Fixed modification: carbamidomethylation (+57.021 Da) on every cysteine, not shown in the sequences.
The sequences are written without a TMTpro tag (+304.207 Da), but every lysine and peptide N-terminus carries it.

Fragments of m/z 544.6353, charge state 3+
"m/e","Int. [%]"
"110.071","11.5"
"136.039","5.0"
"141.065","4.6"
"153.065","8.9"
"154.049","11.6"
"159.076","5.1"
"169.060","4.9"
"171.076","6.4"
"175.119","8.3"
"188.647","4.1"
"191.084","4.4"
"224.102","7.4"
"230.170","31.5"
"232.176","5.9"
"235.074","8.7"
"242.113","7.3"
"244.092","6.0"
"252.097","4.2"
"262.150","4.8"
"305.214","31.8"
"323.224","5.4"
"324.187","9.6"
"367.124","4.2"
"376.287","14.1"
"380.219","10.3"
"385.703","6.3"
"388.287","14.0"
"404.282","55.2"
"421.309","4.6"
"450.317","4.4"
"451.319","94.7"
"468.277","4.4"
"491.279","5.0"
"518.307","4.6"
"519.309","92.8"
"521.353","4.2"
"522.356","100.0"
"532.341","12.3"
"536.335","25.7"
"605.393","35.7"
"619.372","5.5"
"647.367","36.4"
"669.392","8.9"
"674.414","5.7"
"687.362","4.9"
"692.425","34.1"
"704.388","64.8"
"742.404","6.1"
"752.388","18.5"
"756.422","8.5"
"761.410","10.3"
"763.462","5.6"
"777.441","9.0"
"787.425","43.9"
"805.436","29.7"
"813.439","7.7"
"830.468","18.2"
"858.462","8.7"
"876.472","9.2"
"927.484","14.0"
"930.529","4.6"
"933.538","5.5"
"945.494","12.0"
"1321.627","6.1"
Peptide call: VDQGTASM(+15.99)AK
Chance of being right: 0.99
Mods: oxidation on M8 | Precursor mass error: -0.3 ppm | Backbone bonds with an ion: 9 of 9 | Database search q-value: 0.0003 | Taxon: Mus musculus | Neutral mass: 1630.884 Da | Order not fixed by the main ion series: none
Explained peaks: 141.07 = int(GT-H2O), 159.08 = int(GT), 235.07 = int(SM(+15.99)), 244.09 = int(DQ), 305.21 = whole tag, 376.29 = a1, 404.28 = b1, 451.32 = y1, 519.31 = b2, 522.36 = y2, 605.39 = y3-CH4SO, 619.37 = a3, 647.37 = b3, 669.39 = y3, 687.36 = b4-NH3, 692.43 = y4-CH4SO, 704.39 = b4, 756.42 = y4, 763.46 = y5-CH4SO, 777.44 = a5, 787.43 = b5-H2O, 805.44 = b5, 858.46 = b6-H2O, 876.47 = b6, 945.49 = b7-H2O

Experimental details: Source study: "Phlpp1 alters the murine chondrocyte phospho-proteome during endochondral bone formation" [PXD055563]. The sample was taken from Mus musculus. Sample details: material: chondrocytes; extract: total protein (unenriched); fraction: 02. Peptides were generated by digestion with trypsin. The data come from Orbitrap Fusion Lumos.